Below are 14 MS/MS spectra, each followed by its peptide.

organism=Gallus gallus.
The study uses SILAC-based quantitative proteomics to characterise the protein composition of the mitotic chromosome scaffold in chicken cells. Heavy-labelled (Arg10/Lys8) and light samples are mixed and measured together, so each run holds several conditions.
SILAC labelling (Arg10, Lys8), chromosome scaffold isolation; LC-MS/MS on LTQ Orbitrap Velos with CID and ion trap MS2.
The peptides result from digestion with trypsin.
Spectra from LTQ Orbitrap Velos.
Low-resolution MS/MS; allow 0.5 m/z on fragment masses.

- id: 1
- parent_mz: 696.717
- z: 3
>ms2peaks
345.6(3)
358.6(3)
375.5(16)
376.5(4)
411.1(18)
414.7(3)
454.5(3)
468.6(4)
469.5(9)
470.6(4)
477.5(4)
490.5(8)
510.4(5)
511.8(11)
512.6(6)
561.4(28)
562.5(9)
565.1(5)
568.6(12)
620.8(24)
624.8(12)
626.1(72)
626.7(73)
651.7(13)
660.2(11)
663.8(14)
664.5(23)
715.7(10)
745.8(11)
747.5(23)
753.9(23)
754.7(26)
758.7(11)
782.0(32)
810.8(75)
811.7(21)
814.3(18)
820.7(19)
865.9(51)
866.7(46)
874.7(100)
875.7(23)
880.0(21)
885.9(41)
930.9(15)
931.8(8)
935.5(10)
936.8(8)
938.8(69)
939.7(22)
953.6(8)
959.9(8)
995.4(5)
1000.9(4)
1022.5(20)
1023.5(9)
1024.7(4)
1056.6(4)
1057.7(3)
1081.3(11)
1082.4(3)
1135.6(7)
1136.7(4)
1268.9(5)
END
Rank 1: VLKQLEELLSDMKADVTR
P(correct): 99%
Share of listed intensity explained: 46%; Observed mass: 2087.129 Da
Ion assignments:
m/z 874.7: y(15)²⁺
m/z 810.8: y(14)²⁺
m/z 626.1: b(11)-H2O²⁺ or y(16)³⁺
m/z 938.8: y(16)²⁺
m/z 561.4: y(5)
m/z 753.9: y(13)²⁺
m/z 1022.5: y(9)
m/z 820.7: y(7)
m/z 375.5: y(3)
m/z 624.8: y(11)²⁺
m/z 568.6: y(10)²⁺ or b(10)-H2O²⁺
m/z 511.8: y(9)²⁺
m/z 935.5: y(8)
m/z 469.5: b(4)
m/z 562.5: y(5) isotope
m/z 1023.5: y(9) isotope
m/z 490.5: y(4)
m/z 953.6: b(8)
m/z 1135.6: y(10)
m/z 995.4: y(17)²⁺
m/z 1268.9: b(11)
m/z 1136.7: y(10) isotope
m/z 477.5: b(8)²⁺
m/z 470.6: b(4) isotope
m/z 376.5: y(3) isotope
m/z 345.6: y(6)²⁺

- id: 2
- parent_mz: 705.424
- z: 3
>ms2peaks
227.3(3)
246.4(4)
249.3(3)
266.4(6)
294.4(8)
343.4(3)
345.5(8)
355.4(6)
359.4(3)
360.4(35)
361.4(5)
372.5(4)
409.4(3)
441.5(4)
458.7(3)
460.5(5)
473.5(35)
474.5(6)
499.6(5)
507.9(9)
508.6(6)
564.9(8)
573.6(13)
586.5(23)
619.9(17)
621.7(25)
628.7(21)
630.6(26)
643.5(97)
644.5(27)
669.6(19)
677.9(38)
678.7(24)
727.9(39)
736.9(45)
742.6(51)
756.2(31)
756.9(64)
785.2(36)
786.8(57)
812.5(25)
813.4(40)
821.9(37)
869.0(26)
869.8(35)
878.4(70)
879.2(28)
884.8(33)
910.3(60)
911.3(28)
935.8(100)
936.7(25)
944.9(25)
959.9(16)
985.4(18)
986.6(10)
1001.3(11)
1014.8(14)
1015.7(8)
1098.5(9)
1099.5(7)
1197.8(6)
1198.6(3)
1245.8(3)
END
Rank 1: LLPEKLTVYTTLVGLLNAR
P(correct): 99%
Share of listed intensity explained: 38%; Observed mass: 2113.250 Da
Ion assignments:
m/z 643.5: y(6)
m/z 878.4: b(16)²⁺
m/z 742.6: y(7)
m/z 736.9: b(13)²⁺
m/z 821.9: b(15)²⁺
m/z 360.4: y(3)
m/z 473.5: y(4)
m/z 756.2: b(14)-H2O²⁺
m/z 644.5: y(6) isotope
m/z 630.6: b(11)²⁺
m/z 944.9: y(17)²⁺
m/z 621.7: b(11)-H2O²⁺
m/z 586.5: y(5)
m/z 1001.3: y(18)²⁺
m/z 474.5: y(4) isotope
m/z 361.4: y(3) isotope
m/z 246.4: y(2)
m/z 343.4: y(3)-NH3
m/z 227.3: b(2)

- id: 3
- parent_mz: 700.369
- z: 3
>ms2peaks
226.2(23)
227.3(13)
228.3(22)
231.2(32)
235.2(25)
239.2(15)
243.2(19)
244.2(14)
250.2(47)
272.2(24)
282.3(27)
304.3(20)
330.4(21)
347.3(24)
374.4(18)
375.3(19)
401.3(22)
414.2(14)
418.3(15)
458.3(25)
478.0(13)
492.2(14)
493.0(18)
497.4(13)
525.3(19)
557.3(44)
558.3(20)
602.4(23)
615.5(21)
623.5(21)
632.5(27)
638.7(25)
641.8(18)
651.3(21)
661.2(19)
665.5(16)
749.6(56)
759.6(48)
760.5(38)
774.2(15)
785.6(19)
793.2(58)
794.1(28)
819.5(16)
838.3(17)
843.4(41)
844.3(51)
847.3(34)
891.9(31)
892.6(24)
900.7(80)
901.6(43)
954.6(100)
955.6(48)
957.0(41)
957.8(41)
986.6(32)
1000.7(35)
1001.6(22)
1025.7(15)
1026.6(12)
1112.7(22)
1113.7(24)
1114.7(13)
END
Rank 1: VSLNTSESHIC(+57.02)LIRDVQK
P(correct): 99%
Share of listed intensity explained: 25%; Observed mass: 2098.085 Da
Ion assignments:
m/z 900.7: y(15)²⁺
m/z 793.2: y(13)²⁺
m/z 749.6: y(12)²⁺
m/z 957.0: y(16)²⁺
m/z 843.4: y(14)²⁺
m/z 1000.7: y(17)²⁺
m/z 282.3: b(3)-H2O
m/z 272.2: a(3)
m/z 602.4: b(6)
m/z 641.8: y(10)²⁺
m/z 374.4: y(3)
m/z 414.2: b(4)
m/z 497.4: b(5)-H2O

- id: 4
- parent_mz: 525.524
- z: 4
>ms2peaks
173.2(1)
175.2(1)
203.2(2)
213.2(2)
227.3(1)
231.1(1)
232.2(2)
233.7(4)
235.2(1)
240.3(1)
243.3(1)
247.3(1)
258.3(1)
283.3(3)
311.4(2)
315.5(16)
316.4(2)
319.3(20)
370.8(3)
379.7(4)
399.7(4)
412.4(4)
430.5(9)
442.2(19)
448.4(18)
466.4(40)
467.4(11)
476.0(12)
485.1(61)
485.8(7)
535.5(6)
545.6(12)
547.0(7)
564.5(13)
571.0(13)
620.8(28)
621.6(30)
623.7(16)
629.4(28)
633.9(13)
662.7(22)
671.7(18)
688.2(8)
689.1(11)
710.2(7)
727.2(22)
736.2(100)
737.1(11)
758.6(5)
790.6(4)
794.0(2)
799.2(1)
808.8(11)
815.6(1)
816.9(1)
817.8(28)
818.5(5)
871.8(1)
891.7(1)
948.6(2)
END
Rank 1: SGGKKQELIDALTEYFSGR
P(correct): 90%
Share of listed intensity explained: 64%; Observed mass: 2098.067 Da
Ion assignments:
m/z 736.2: b(14)²⁺
m/z 466.4: y(4)
m/z 620.8: b(12)²⁺
m/z 629.4: y(5)
m/z 817.8: b(15)²⁺
m/z 727.2: b(14)-H2O²⁺
m/z 662.7: b(13)-H2O²⁺
m/z 319.3: y(3)
m/z 448.4: y(4)-H2O or b(13)³⁺
m/z 671.7: b(13)²⁺ or y(18)³⁺
m/z 315.5: y(5)²⁺
m/z 623.7: b(17)³⁺
m/z 571.0: y(10)-H2O²⁺
m/z 564.5: b(11)²⁺
m/z 545.6: b(15)³⁺
m/z 808.8: b(15)-H2O²⁺
m/z 467.4: y(4) isotope
m/z 430.5: y(7)²⁺ or a(5)
m/z 758.6: y(6)
m/z 233.7: y(4)²⁺
m/z 379.7: y(6)²⁺
m/z 232.2: y(2)

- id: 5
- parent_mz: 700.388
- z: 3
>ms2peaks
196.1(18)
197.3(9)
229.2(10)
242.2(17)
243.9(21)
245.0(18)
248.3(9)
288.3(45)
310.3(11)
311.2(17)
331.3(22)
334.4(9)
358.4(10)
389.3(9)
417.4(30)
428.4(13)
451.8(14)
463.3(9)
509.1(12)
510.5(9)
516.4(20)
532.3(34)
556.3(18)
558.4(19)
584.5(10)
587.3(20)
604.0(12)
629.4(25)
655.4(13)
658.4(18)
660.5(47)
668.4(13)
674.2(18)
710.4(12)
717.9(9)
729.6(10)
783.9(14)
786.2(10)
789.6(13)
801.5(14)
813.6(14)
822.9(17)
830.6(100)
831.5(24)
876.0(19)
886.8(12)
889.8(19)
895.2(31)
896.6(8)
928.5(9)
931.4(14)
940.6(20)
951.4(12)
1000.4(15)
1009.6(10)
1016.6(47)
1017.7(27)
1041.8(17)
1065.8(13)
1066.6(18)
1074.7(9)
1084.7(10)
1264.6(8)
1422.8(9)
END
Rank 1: QLKEQTELIWGIKDELR
P(correct): 90%
Share of listed intensity explained: 34%; Observed mass: 2098.142 Da
Ion assignments:
m/z 830.6: y(7)
m/z 660.5: y(5)
m/z 1016.6: y(8)
m/z 288.3: y(2)
m/z 532.3: y(4)
m/z 417.4: y(3)
m/z 1017.7: y(8) isotope
m/z 831.5: y(7) isotope
m/z 242.2: b(2)
m/z 509.1: y(8)²⁺
m/z 710.4: b(6)-H2O

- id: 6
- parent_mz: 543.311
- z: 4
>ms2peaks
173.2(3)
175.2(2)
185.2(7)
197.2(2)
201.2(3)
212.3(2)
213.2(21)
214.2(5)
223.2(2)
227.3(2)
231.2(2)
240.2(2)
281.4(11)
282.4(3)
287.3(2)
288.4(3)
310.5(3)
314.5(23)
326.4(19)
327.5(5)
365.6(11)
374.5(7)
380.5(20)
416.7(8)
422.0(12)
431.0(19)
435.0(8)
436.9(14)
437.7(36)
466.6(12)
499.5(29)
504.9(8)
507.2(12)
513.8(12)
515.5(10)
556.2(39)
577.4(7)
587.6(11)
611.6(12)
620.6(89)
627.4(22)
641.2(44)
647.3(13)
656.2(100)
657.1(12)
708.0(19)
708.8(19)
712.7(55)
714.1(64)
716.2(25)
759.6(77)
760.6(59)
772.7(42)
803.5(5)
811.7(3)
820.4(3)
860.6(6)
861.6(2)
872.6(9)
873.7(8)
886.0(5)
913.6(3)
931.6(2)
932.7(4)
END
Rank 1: KQFQSQLAELEKLPEILR
P(correct): 99%
Share of listed intensity explained: 50%; Observed mass: 2169.215 Da
Ion assignments:
m/z 656.2: y(11)²⁺
m/z 620.6: y(10)²⁺
m/z 712.7: y(12)²⁺
m/z 772.7: b(13)²⁺
m/z 556.2: y(9)²⁺
m/z 437.7: y(11)³⁺
m/z 499.5: y(8)²⁺
m/z 716.2: b(12)²⁺
m/z 314.5: y(5)²⁺
m/z 627.4: y(5)
m/z 431.0: b(7)²⁺
m/z 466.6: b(8)²⁺
m/z 611.6: y(10)-H2O²⁺
m/z 587.6: b(10)²⁺
m/z 435.0: y(7)²⁺
m/z 374.5: b(6)²⁺
m/z 860.6: b(7)
m/z 288.4: y(2)
m/z 201.2: y(3)²⁺
m/z 931.6: b(8)
m/z 861.6: b(7) isotope
m/z 175.2: y(1)

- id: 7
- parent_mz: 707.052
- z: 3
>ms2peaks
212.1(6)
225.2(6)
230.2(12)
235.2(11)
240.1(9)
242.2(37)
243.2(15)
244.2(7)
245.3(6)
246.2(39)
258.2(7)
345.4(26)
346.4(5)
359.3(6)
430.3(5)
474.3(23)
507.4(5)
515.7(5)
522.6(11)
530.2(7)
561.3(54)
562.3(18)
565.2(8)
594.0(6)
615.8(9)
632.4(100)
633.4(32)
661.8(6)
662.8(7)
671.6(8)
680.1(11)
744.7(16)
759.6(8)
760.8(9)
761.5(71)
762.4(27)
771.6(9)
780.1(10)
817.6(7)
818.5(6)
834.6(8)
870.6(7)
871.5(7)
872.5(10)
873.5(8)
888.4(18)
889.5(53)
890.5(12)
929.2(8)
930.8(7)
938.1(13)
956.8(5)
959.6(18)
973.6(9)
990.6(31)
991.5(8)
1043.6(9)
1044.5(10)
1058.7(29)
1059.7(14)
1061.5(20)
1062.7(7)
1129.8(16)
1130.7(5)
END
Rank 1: LKFKELEAVATQEASEVAR
P(correct): 99%
Share of listed intensity explained: 73%; Observed mass: 2118.134 Da
Ion assignments:
m/z 632.4: y(6)
m/z 761.5: y(7)
m/z 561.3: y(5)
m/z 889.5: y(8)
m/z 246.2: y(2)
m/z 242.2: b(2)
m/z 633.4: y(6) isotope
m/z 990.6: y(9)
m/z 1058.7: b(9)
m/z 762.4: y(7) isotope
m/z 345.4: y(3)
m/z 474.3: y(4)
m/z 1061.5: y(10)
m/z 562.3: y(5) isotope
m/z 959.6: b(8)
m/z 888.4: b(16)²⁺ or b(7)
m/z 744.7: b(13)²⁺
m/z 1129.8: b(10)
m/z 1059.7: b(9) isotope
m/z 890.5: y(8) isotope
m/z 680.1: b(12)²⁺
m/z 780.1: b(14)²⁺
m/z 872.5: y(8)-NH3
m/z 1044.5: y(10)-NH3
m/z 991.5: y(9) isotope
m/z 759.6: b(6)
m/z 1062.7: y(10) isotope
m/z 870.6: b(7)-H2O
m/z 225.2: b(2)-NH3
m/z 1130.7: b(10) isotope

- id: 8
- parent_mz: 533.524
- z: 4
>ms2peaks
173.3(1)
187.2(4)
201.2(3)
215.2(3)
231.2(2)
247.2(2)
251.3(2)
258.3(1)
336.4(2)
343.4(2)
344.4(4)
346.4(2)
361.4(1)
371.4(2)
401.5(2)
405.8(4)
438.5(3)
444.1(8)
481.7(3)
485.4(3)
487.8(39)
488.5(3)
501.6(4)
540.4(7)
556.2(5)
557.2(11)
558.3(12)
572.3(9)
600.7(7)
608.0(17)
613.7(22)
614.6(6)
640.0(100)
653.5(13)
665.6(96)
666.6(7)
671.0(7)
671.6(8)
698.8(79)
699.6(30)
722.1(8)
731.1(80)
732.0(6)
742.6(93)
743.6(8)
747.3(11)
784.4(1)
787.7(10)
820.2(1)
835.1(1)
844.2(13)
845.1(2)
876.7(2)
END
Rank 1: TLTELIMDAEEHVKNPYK
P(correct): 90%
Share of listed intensity explained: 54%; Observed mass: 2130.067 Da
Ion assignments:
m/z 640.0: y(16)³⁺
m/z 665.6: y(11)²⁺
m/z 731.1: y(12)²⁺
m/z 487.8: y(12)³⁺
m/z 608.0: y(10)²⁺ or b(16)³⁺
m/z 653.5: b(6)-H2O
m/z 844.2: y(14)²⁺
m/z 558.3: b(5)
m/z 557.2: y(14)-H2O³⁺
m/z 787.7: y(13)²⁺
m/z 572.3: y(9)²⁺
m/z 540.4: b(5)-H2O
m/z 187.2: a(2)
m/z 215.2: b(2)

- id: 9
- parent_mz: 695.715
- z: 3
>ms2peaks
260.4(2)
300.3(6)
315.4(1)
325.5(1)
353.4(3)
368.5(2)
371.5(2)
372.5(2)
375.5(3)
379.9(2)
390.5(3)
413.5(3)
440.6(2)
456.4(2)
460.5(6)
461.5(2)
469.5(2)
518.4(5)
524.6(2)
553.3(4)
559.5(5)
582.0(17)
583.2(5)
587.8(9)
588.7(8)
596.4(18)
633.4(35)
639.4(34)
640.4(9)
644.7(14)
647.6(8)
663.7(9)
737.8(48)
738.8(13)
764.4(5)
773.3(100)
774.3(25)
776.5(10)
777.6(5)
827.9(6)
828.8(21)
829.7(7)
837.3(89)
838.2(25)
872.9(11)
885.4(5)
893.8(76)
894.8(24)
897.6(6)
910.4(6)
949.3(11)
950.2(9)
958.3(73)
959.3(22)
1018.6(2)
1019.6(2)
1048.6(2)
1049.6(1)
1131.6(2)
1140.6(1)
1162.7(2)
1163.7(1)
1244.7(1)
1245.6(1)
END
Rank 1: GIELQASVLRLEEEKSQR
P(correct): 99%
Share of listed intensity explained: 62%; Observed mass: 2084.123 Da
Ion assignments:
m/z 773.3: y(13)²⁺
m/z 837.3: y(14)²⁺
m/z 893.8: y(15)²⁺
m/z 958.3: y(16)²⁺
m/z 737.8: y(12)²⁺
m/z 639.4: y(16)³⁺
m/z 596.4: y(15)³⁺
m/z 582.0: b(11)-H2O²⁺
m/z 644.7: y(10)²⁺
m/z 949.3: y(16)-H2O²⁺ or y(16)-NH3²⁺
m/z 776.5: y(6)
m/z 587.8: y(9)²⁺
m/z 300.3: b(3)
m/z 777.6: y(6) isotope
m/z 518.4: y(4)
m/z 456.4: b(9)²⁺
m/z 1018.6: y(8)
m/z 1019.6: y(8) isotope

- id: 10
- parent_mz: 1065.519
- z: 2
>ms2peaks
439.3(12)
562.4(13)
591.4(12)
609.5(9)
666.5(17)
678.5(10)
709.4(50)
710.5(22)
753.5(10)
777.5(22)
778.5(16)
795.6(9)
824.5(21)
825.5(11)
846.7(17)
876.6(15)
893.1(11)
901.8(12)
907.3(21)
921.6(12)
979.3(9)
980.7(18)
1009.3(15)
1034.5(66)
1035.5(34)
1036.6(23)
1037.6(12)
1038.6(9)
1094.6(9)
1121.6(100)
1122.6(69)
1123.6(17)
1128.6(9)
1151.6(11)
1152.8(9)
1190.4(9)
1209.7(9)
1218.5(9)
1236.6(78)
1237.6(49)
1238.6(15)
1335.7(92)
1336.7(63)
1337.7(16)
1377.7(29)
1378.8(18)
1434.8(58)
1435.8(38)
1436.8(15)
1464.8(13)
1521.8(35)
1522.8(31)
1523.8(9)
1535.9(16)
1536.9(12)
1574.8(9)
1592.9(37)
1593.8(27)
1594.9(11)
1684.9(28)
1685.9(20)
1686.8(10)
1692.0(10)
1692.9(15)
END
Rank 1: YFQVGTVVDSPIDFYHSR
P(correct): 99%
Share of listed intensity explained: 63%; Observed mass: 2129.023 Da
Ion assignments:
m/z 1121.6: y(9)
m/z 1335.7: y(11)
m/z 1236.6: y(10)
m/z 1122.6: y(9) isotope
m/z 1034.5: y(8)
m/z 1336.7: y(11) isotope
m/z 1434.8: y(12)
m/z 709.4: y(5)
m/z 1237.6: y(10) isotope
m/z 1435.8: y(12) isotope
m/z 1592.9: y(14)
m/z 1035.5: y(8) isotope
m/z 1593.8: y(14) isotope
m/z 777.5: b(7)-H2O
m/z 710.5: y(5) isotope
m/z 824.5: y(6)
m/z 846.7: y(15)²⁺
m/z 1535.9: y(13)
m/z 876.6: b(8)-H2O
m/z 562.4: y(4)
m/z 439.3: b(3)
m/z 1536.9: y(13) isotope
m/z 825.5: y(6) isotope
m/z 678.5: b(6)-H2O
m/z 1692.0: y(15)
m/z 795.6: b(7)
m/z 1574.8: y(14)-H2O

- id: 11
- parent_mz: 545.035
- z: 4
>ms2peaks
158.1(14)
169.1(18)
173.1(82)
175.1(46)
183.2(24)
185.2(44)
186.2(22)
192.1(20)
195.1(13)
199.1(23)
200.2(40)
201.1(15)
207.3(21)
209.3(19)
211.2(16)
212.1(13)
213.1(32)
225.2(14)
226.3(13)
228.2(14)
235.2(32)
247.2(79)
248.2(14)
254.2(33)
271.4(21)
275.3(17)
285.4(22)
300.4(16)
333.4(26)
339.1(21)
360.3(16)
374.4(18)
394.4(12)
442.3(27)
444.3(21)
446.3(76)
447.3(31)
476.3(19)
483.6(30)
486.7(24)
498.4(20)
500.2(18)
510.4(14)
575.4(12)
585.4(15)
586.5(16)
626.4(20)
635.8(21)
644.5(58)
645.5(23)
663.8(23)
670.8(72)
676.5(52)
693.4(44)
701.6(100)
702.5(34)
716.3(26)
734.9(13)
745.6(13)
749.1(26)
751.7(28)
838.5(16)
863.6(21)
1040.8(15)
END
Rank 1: TALRPHATDDFNHGVVLSAR
P(correct): 99%
Share of listed intensity explained: 42%; Observed mass: 2176.111 Da
Ion assignments:
m/z 701.6: y(7)
m/z 173.1: b(2)
m/z 446.3: y(4)
m/z 670.8: b(12)²⁺
m/z 644.5: y(6)
m/z 676.5: b(6)
m/z 175.1: y(1)
m/z 702.5: y(7) isotope
m/z 447.3: y(4) isotope
m/z 751.7: y(14)²⁺
m/z 442.3: b(4)
m/z 333.4: y(3)
m/z 645.5: y(6) isotope
m/z 626.4: y(6)-H2O
m/z 374.4: b(7)²⁺
m/z 838.5: y(8)
m/z 158.1: y(1)-NH3
m/z 228.2: y(2)-H2O

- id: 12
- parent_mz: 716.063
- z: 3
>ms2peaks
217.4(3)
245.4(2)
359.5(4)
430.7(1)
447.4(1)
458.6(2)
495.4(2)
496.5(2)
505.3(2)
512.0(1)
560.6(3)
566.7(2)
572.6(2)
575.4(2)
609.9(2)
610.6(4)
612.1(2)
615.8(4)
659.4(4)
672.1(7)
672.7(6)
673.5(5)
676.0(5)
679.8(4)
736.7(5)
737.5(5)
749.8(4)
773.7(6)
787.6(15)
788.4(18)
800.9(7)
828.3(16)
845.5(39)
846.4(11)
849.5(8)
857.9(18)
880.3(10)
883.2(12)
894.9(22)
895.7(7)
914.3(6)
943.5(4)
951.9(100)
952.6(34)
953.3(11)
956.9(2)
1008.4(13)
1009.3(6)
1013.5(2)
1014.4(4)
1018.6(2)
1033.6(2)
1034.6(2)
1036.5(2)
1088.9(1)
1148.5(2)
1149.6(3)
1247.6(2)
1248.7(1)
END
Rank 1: MLNVDPIVLESPQKFFLR
P(correct): 90%
Share of listed intensity explained: 40%; Observed mass: 2145.167 Da
Ion assignments:
m/z 951.9: y(16)²⁺
m/z 845.5: y(14)²⁺
m/z 894.9: y(15)²⁺
m/z 787.6: y(13)²⁺
m/z 1008.4: y(17)²⁺

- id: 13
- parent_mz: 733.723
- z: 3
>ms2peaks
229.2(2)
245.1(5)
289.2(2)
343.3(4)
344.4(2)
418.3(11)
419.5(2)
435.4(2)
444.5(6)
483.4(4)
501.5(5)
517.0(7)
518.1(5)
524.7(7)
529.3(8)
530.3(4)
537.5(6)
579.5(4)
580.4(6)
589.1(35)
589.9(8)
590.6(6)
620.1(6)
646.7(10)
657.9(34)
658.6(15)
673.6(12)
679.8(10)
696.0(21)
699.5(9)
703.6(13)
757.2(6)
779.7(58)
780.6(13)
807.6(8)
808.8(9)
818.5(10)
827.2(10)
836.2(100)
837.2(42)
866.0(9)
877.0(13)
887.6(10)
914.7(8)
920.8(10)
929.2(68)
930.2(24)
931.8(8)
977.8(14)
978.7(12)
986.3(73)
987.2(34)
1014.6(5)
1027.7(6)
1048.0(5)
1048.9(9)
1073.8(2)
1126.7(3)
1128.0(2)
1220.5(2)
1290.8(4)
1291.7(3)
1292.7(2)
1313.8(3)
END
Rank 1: DLNWINVRDADEAWKLLK
P(correct): 90%
Share of listed intensity explained: 45%; Observed mass: 2198.147 Da
Ion assignments:
m/z 836.2: y(14)²⁺
m/z 986.3: y(16)²⁺
m/z 929.2: y(15)²⁺
m/z 779.7: y(13)²⁺
m/z 657.9: y(16)³⁺
m/z 887.6: y(7)
m/z 529.3: b(4)
m/z 444.5: y(7)²⁺
m/z 537.5: y(9)²⁺
m/z 501.5: y(4)
m/z 343.3: b(3)
m/z 483.4: y(4)-H2O
m/z 1126.7: b(9)
m/z 1073.8: y(9)
m/z 229.2: b(2)

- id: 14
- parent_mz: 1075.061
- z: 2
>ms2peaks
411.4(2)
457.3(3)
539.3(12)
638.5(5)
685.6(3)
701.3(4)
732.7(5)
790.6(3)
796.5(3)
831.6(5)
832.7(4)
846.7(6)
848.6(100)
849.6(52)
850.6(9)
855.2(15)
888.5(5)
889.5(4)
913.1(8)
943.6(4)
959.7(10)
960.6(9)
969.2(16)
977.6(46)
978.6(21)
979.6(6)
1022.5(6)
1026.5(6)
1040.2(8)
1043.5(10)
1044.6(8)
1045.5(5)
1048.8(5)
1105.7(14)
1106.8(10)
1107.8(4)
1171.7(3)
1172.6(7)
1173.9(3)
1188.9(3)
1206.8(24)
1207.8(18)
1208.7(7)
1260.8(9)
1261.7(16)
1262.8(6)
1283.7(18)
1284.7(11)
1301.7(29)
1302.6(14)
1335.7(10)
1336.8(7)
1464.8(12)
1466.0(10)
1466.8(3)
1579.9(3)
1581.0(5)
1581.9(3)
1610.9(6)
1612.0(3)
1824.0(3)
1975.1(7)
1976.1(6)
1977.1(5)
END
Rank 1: LVLDEDEETKEPLVQVHR
P(correct): 99%
Share of listed intensity explained: 74%; Observed mass: 2148.107 Da
Ion assignments:
m/z 848.6: y(7)
m/z 849.6: y(7) isotope
m/z 977.6: y(8)
m/z 1301.7: b(11)
m/z 1206.8: y(10)
m/z 978.6: y(8) isotope
m/z 1283.7: b(11)-H2O
m/z 1207.8: y(10) isotope
m/z 969.2: y(16)²⁺
m/z 855.2: y(14)²⁺
m/z 1105.7: y(9)
m/z 1302.6: b(11) isotope
m/z 539.3: y(4)
m/z 1464.8: y(12)
m/z 1466.0: y(12) isotope
m/z 1335.7: y(11)
m/z 1106.8: y(9) isotope
m/z 959.7: y(8)-H2O
m/z 1336.8: y(11) isotope
m/z 1975.1: b(17)
m/z 1172.6: b(10)
m/z 1976.1: b(17) isotope
m/z 1610.9: b(14)
m/z 1026.5: b(9)-H2O
m/z 638.5: y(5)
m/z 831.6: y(7)-NH3
m/z 943.6: b(8)
m/z 1612.0: b(14) isotope
m/z 1188.9: y(10)-H2O
m/z 685.6: b(6)
m/z 1579.9: y(13)
m/z 790.6: y(13)²⁺
m/z 796.5: b(7)-H2O
m/z 1824.0: y(15)
m/z 411.4: y(3)